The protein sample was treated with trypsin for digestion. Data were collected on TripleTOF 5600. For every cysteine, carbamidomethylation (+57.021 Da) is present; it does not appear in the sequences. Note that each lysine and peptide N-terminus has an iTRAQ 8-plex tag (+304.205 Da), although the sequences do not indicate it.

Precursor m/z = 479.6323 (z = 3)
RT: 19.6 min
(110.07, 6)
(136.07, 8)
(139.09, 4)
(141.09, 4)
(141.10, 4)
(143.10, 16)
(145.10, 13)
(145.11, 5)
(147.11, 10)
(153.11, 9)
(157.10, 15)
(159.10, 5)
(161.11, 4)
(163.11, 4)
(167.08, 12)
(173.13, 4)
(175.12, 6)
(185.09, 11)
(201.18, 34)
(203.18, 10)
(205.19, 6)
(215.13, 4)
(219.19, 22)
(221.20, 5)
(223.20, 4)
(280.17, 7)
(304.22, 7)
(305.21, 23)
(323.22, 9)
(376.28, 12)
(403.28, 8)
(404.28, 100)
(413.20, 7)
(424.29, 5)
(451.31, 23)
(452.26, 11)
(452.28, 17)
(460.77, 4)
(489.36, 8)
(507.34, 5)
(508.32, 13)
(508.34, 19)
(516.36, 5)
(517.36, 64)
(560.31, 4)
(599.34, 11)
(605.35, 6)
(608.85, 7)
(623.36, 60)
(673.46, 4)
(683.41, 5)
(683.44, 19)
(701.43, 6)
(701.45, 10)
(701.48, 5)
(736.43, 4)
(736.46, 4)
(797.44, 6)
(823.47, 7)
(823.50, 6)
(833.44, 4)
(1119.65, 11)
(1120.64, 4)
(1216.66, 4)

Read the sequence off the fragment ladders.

The precursor has m/z 479.6323 and charge 3+, which gives a neutral mass of 1435.875 Da.

The y series goes from the C-terminus, and its starting value is water plus a proton (19.018):
y1 451.31: +432.29 = K(+304.21)
y2 508.34: +57.03 = G
y3 623.36: +115.02 = a mass that would fit D
y4 736.46: +113.10 = L/I
The gap from the last y ion to the whole peptide (MH+) is 700.42, which corresponds to a gap, not read here

b ladder, starting at 1.007 for a proton, read from the N-terminus:
b1 404.28: +403.27 = V with the terminal +304.21
b2 517.36: +113.08 = L/I
b4 701.45: +184.09 = a gap, perhaps P + S

These steps get as far as VL<gap 184.09>L<gap 115.02>GK, leaving the gaps open. I and L are not distinguished.

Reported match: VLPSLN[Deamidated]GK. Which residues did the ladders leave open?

184.09 = PS (calculated 184.085)
115.02 = N[Deamidated] (calculated 115.027)
Peptide mass: 1435.886 Da (calculated).

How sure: 99%
Assigned peaks: 157.10 (int(PS-CO)), 167.08 (int(PS-H2O)), 185.09 (int(PS)), 305.21 (whole tag), 376.28 (a(1)), 404.28 (b(1)), 413.20 (int(PSLN[Deamidated])), 451.31 (y(1)), 452.26 (y(6)-NH3^2+), 460.77 (y(6)^2+), 489.36 (a(2)), 508.34 (y(2)), 517.36 (b(2)), 605.35 (y(3)-H2O), 623.36 (y(3)), 673.46 (a(4)), 683.44 (b(4)-H2O), 701.45 (b(4)), 736.46 (y(4)), 823.47 (y(5))